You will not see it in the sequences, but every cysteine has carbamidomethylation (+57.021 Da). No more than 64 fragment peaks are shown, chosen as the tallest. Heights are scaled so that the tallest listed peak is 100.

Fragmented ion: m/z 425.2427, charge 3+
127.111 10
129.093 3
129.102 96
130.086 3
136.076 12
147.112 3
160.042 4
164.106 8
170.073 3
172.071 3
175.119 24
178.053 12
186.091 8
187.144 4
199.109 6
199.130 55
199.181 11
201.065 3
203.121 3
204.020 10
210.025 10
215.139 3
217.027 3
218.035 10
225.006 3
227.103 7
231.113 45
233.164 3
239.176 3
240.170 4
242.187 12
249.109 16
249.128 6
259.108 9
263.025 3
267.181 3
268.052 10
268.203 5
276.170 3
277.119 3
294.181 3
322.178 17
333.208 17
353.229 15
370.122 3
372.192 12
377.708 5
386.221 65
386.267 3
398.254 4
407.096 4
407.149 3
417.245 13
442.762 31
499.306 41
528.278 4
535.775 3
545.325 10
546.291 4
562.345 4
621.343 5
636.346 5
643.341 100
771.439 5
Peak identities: y1 +R (175.119), y3 +LE (417.245), y4 +E (546.291), y5 +P (643.341), y5 2+ (322.178), y6 +K (771.439), y6 2+ (386.221), y7 2+ +L (442.762), y8 2+ +L (499.306), y8 3+ (333.208), b2 +EF (277.119), y4-H2O (528.278), y6-NH3 2+ (377.708), b2-H2O (259.108), b3-H2O (372.192), int PE-CO (199.109), int PE (227.103), int LK (242.187)
Top candidate: EFLLKPELER
Conf.: 0.99
Mass error: -1.2 ppm | Share of listed intensity explained: 46% | Backbone bonds with an ion: 7 of 9 | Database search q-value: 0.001 | Source protein: RNA helicase (uap56, Q55CR6) | Position in protein: 52-61 | Order not shown by the fragments: E1-F2, L8-E9

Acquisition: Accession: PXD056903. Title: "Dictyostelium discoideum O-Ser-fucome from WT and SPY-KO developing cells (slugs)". Sample species: Dictyostelium discoideum. Proteins were digested with trypsin. Acquisition details: instrument Q Exactive Plus, fragmentation HCD.